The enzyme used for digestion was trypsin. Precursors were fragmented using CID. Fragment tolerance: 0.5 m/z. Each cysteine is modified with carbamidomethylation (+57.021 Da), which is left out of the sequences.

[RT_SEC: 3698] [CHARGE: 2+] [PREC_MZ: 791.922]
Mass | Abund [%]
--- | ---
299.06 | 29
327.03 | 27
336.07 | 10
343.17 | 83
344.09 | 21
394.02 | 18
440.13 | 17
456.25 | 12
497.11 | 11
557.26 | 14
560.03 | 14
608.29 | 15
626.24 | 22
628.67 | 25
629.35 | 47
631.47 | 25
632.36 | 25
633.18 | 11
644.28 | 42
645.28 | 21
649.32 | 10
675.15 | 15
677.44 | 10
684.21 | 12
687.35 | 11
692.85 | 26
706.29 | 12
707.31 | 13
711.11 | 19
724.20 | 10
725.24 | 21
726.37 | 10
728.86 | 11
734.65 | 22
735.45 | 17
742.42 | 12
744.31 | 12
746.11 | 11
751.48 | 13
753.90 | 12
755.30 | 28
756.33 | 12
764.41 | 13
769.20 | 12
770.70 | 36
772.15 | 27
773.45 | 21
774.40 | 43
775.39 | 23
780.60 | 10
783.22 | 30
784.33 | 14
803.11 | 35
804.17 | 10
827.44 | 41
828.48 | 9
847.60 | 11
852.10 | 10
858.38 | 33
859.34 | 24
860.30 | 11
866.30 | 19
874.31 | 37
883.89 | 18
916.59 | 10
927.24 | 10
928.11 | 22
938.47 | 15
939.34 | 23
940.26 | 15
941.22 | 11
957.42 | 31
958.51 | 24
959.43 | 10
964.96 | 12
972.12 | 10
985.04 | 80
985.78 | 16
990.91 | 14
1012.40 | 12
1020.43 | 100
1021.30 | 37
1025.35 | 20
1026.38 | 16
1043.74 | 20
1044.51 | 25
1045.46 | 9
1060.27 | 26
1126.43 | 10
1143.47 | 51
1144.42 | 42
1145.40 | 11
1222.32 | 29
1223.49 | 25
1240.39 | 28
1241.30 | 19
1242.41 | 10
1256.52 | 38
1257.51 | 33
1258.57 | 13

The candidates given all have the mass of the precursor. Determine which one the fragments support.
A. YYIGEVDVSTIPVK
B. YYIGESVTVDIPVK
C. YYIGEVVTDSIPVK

The answer is A, YYIGEVDVSTIPVK.

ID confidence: confident
Fragment matches: y3 = 343.17, y11 = 1143.47, y6 = 644.28, y11 13C = 1144.42, y12 = 1256.52, y8 = 858.38, y12 13C = 1257.51, y9 = 957.42, precursor-H2O++ = 783.22, a2 = 299.06, b2 = 327.03, y9 13C = 958.51, b8 = 939.34, b5 or y6-H2O = 626.24, y6 13C = 645.28, b6 = 725.24, b3 = 440.13, b8 13C = 940.26, y5 = 557.26, b6-H2O = 707.31, y4 = 456.25, b4 = 497.11